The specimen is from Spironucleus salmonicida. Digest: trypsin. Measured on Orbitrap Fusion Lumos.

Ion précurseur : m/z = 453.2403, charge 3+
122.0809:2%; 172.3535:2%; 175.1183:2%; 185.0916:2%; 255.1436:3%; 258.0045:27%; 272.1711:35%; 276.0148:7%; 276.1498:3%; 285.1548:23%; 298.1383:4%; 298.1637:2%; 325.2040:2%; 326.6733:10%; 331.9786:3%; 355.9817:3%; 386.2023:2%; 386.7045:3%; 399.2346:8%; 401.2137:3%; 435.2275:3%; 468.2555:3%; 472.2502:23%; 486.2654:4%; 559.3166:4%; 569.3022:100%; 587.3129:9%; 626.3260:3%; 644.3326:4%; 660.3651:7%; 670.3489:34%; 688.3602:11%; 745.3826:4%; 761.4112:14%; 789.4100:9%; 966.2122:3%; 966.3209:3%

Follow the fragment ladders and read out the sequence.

Precursor m/z = 453.2403, charge = 3+, neutral mass = 1356.699 Da.

From a start of water plus a proton (19.018), the y ions read from the C-terminal end:
y1 175.1183: +156.1005 = R
y2 272.1711: +97.0528 = P
y3 401.2137: +129.0426 = E
y4 472.2502: +71.0365 = A
y5 569.3022: +97.0520 = P
y6 670.3489: +101.0467 = T
Gap between the last y ion and the whole peptide (MH+): 687.36 = a gap of unknown composition

b series from the N-terminal end, starting value H+ (1.007):
b 399.2346: +398.2273 = a gap of unknown composition
b 486.2654: +87.0308 = S
b 587.3129: +101.0475 = T
b 688.3602: +101.0473 = T
b 789.4100: +101.0498 = T

Putting the steps together: <gap 398.2273>STTTPAEPR. This is not a full sequence.

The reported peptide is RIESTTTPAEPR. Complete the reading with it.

398.2273 Da is RIE, whose residues add up to 398.228.
The peptide's calculated mass is 1356.700 Da.

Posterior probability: 0.99
Peak labels: y(1) at 175.1183 | y(2)-NH3 at 255.1436 | y(2) at 272.1711 | y(5)-H2O 2+ at 276.1498 | y(5) 2+ at 285.1548 | int PAE at 298.1383 | y(6)-H2O 2+ at 326.6733 | y(7) 2+ at 386.2023 | b(3) at 399.2346 | y(3) at 401.2137 | b(4)-H2O at 468.2555 | y(4) at 472.2502 | b(4) at 486.2654 | a(5) at 559.3166 | y(5) at 569.3022 | b(5) at 587.3129 | a(6) at 660.3651 | y(6) at 670.3489 | b(6) at 688.3602 | a(7) at 761.4112 | b(7) at 789.4100